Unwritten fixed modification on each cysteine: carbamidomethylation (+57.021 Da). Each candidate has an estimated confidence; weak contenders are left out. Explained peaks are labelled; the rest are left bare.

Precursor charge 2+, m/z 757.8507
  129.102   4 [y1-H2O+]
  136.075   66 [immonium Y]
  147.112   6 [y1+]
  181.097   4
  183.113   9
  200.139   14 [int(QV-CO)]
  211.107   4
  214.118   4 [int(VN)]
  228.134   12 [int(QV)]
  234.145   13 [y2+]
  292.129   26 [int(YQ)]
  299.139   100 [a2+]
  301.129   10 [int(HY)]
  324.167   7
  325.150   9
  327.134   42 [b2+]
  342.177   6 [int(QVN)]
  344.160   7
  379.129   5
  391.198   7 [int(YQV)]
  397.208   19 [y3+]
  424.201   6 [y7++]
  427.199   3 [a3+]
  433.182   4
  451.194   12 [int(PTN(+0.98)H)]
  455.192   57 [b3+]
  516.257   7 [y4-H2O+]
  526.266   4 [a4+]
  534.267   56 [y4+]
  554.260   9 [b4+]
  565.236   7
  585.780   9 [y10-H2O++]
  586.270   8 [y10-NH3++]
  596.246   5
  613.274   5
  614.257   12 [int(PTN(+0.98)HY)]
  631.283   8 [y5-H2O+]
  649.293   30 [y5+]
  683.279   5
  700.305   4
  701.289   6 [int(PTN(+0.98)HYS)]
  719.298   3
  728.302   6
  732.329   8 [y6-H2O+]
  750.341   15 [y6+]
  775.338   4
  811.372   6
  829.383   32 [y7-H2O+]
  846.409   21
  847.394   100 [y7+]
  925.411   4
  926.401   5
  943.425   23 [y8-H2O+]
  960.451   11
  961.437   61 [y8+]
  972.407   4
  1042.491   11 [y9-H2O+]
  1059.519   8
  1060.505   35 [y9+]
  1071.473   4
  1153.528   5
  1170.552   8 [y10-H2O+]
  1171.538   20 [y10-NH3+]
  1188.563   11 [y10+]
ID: YYQVNPTN(+0.98)HYSK (confidence 0.99)
PTMs: deamidation on N8 | Mass error: +2.0 ppm | Intensity explained: 85% | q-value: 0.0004 | Protein match: Beta-1,3-glucanase-like protein Glycoside hydrolase family 64 (Fjoh_4176, A5FC90) | Species: Flavobacterium johnsoniae | Measured neutral mass: 1513.687 Da | Stretches of unproven order: none

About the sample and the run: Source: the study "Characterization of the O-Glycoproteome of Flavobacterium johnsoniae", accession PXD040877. Sample species: Flavobacterium johnsoniae UW101. Sample conditions: strain: UW101; extract: SDS-PAGE gel bands, trypsin digest. Proteins were subjected to digestion with trypsin. Tandem mass spectra were obtained on Orbitrap Fusion Lumos.